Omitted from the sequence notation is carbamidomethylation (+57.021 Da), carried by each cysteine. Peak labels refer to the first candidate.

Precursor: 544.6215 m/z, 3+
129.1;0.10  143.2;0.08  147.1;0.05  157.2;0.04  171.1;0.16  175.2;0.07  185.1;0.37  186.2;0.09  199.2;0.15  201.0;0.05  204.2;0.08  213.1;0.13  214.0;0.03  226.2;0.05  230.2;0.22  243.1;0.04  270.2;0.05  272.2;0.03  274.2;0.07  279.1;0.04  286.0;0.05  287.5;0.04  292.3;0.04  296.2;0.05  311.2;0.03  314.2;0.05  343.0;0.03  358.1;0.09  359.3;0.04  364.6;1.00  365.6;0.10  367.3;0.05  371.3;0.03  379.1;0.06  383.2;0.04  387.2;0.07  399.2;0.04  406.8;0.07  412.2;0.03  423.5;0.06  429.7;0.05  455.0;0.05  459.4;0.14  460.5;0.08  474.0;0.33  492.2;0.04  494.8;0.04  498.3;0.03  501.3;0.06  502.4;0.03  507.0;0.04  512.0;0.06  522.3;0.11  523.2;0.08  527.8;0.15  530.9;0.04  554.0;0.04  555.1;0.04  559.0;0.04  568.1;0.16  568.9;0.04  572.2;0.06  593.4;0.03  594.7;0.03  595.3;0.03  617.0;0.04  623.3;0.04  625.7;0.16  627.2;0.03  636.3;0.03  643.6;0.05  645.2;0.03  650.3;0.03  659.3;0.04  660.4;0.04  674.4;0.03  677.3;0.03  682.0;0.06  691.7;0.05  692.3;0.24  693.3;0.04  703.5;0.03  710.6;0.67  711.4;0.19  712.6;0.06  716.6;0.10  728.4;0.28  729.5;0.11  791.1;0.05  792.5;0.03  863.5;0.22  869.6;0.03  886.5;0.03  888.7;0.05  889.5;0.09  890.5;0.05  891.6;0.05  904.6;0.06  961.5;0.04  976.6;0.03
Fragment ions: y1 at 175.2, y4 at 459.4, y4++ at 230.2, y7 at 728.4, y7++ at 364.6, y10++ at 568.1, y11++ at 625.7, y13++ at 710.6, y13+++ at 474.0, b2 at 213.1, b3 at 270.2, b5 at 498.3, b8 at 904.6, a2 at 185.1
Peptide: LVGIDYKDPGDAGRR (confidence 99%)
Modifications: none | Molecular formula: C70H114N22O23 | Calculated monoisotopic mass: 1630.8427 Da | Precursor error: -0.0 ppm | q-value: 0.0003 | Measured neutral mass: 1630.843 Da | Order taken from the database: L1-V2, Y6-D8, P9-D11, A12-R14

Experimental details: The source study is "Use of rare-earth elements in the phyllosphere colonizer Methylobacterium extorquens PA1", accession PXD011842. Species of origin: Methylorubrum extorquens PA1. Experimental condition: strain: PA1; material: bacterial cells. The peptides result from digestion with trypsin. MS2 spectra: HCD, acquired on Orbitrap Fusion. Fragments were measured at unit resolution, so match them within 0.5 m/z.